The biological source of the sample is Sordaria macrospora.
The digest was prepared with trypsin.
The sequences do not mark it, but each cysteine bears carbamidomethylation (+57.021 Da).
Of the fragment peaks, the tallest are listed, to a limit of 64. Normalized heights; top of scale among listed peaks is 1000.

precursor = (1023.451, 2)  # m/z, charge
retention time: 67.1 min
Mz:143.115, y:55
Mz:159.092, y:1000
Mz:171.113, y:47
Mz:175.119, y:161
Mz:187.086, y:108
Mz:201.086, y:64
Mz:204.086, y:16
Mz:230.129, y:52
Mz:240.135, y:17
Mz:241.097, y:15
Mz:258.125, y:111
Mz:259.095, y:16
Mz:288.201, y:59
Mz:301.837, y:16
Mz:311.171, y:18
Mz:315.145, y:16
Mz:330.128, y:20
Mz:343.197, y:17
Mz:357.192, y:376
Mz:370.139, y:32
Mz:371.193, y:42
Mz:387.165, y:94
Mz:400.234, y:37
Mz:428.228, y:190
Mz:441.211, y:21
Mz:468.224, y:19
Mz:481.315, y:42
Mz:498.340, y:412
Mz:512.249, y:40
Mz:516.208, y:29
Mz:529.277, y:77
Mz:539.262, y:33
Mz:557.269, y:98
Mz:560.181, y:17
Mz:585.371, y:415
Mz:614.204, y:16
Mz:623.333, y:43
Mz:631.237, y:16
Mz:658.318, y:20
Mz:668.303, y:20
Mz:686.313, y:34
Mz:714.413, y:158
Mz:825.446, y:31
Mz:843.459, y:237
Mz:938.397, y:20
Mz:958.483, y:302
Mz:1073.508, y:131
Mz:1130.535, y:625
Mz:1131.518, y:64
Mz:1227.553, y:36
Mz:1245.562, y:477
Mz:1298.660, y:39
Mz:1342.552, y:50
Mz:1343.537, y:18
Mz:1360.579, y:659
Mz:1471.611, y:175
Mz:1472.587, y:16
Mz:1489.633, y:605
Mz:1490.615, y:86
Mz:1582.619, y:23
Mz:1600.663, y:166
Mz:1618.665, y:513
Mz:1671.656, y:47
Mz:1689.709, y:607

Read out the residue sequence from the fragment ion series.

The 2+ precursor ion, m/z 1023.451, has neutral mass 2044.887 Da.

With water plus a proton (19.018) as the starting point, the y ladder from the C-terminus reads:
y1 175.119: +156.101 = R
y2 288.201: +113.082 = L/I
y4 498.340: +210.139 = tentatively L/I + P, order unknown
y5 585.371: +87.031 = S
y6 714.413: +129.042 = E
y7 843.459: +129.046 = E
y8 958.483: +115.024 = D
y9 1073.508: +115.025 = D
y10 1130.535: +57.027 = G
y11 1245.562: +115.027 = D
y12 1360.579: +115.017 = D
y13 1489.633: +129.054 = E
y14 1618.665: +129.032 = E
y15 1689.709: +71.044 = A
The gap from the last y ion to the whole peptide (MH+) is 356.19, which corresponds to unidentified residues

Reading from the N-terminal end, the b series starts at a proton (1.007):
b2 171.113: +170.106 = tentatively A + V, or G + L/I, order unknown
b3 357.192: +186.079 = W
b4 428.228: +71.036 = A
b5 557.269: +129.041 = E
b6 686.313: +129.044 = E

These singly charged ions give only part of the sequence: [gap 170.106]WAEEDDGDDEES[gap 210.139]LR. L is written for L/I.

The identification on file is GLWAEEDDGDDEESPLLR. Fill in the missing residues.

170.106 Da is GL, whose residues add up to 170.106.
210.139 Da is PL, whose residues add up to 210.137.
Total: 2044.886 Da calculated, 2044.887 Da from the precursor.

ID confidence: 99%
Ions assigned: a2 (143.115); Imm-W (159.092); b2 (171.113); y1 (175.119); int(AE) (201.086); int(WA-CO) (230.129); int(WA) (258.125); int(EE) (259.095); y2 (288.201); int(AEE) (330.128); b3 (357.192); int(WAE) (387.165); a4 (400.234); b4 (428.228); y4-NH3 (481.315); y4 (498.340); int(WAEE) (516.208); a5 (529.277); b5-H2O (539.262); b5 (557.269); y5 (585.371); a6 (658.318); b6-H2O (668.303); b6 (686.313); y6 (714.413); y7-H2O (825.446); y7 (843.459); y16²⁺ (938.397); y8 (958.483); y9 (1073.508); y10 (1130.535); y11-H2O (1227.553); y11 (1245.562); y12 (1360.579); y13-H2O (1471.611); y13-NH3 (1472.587); y13 (1489.633); y14-H2O (1600.663); y14 (1618.665); y15 (1689.709)